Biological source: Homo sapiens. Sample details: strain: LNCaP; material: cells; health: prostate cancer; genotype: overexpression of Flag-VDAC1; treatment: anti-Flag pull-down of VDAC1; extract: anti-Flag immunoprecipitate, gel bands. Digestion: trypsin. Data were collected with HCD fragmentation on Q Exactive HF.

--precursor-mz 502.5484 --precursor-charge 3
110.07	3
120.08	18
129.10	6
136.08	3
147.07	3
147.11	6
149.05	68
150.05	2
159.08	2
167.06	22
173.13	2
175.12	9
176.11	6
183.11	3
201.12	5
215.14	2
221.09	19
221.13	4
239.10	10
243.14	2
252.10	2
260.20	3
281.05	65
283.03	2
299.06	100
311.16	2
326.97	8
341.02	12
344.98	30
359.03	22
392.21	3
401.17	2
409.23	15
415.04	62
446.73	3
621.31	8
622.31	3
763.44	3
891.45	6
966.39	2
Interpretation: FTGSFDDDPDPHR (90%)
Precursor error: +1.0 ppm
Share of listed intensity explained: 11%
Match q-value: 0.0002
Assigned peaks:
175.12 → y1
409.23 → y3
621.31 → y5
311.16 → y5++
966.39 → y8
221.13 → a2
110.07 → Imm-H
120.08 → Imm-F